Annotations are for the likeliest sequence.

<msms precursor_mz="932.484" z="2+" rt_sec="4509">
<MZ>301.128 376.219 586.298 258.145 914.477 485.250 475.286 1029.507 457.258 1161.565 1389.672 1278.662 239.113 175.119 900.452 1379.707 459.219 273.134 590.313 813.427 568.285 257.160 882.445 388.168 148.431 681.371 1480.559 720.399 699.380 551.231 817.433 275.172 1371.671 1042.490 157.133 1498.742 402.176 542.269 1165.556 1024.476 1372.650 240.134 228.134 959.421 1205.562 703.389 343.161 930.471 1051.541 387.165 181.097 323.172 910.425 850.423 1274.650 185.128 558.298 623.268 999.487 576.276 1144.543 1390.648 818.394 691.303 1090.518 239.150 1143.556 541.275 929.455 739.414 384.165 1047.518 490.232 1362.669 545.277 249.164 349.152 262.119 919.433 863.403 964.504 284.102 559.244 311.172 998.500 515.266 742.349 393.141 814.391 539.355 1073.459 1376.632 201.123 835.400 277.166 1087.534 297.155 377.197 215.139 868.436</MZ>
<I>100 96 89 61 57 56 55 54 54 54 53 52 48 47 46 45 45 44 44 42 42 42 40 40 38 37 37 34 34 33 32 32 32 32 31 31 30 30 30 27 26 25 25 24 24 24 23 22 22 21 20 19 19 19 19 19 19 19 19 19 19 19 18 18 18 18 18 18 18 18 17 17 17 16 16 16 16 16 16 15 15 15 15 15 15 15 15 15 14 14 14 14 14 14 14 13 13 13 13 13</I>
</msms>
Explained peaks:
- y2+, 275.172
- y3+, 376.219
- y4+, 475.286
- y5+, 590.313
- y6+, 703.389
- y7+, 817.433
- y8+, 964.504
- y9+, 1051.541
- y11+, 1278.662
- y12+, 1379.707
- b2+, 185.128
- b4+, 485.250
- b5+, 586.298
- b6+, 699.380
- b7+, 813.427
- b8+, 900.452
- b9+, 1047.518
- b10+, 1161.565
- b11+, 1274.650
- b12+, 1389.672
- y2-H2O+, 257.160
- y2-NH3+, 258.145
- y12-NH3+, 1362.669
- y13-H2O+, 1498.742
- b5-H2O+, 568.285
- b6-H2O+, 681.371
- b8-H2O+, 882.445
- b9-H2O+, 1029.507
- b9-H2O++, 515.266
- b10-H2O+, 1143.556
- b10-NH3+, 1144.543
- b12-H2O+, 1371.671
- b12-NH3+, 1372.650
- b15-H2O++, 850.423
- a2+, 157.133
- a5+, 558.298
- int(VT), 201.123
- int(TL), 215.139
- int(LN), 228.134
- int(HT), 239.113
- int(FN), 262.119
- int(YH-CO), 273.134
- int(YH), 301.128
- int(NLD), 343.161
- int(NSF), 349.152
- int(YHT-H2O), 384.165
- int(YHT), 402.176
Putative peptide: AIYHTLNSFNLDVTQK
P(correct): 0.99
PTMs: none; Formula: C84H130N22O26; Calculated mass: 1862.9527 Da; Backbone bonds with an ion: 12 of 15; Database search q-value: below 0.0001; Measured neutral mass: 1862.953 Da; Order not fixed by the main ion series: A1-I2, Y3-H4, Q15-K16

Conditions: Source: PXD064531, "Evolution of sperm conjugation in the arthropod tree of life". Sample details: organism: Cuerna striata; material: spermatostyles (pooled from several males); extract: SDS-PAGE gel slice, in-gel tryptic digest; fraction: gel slice 2. Protein cleavage by trypsin. Note that the instrument was Orbitrap Fusion Lumos.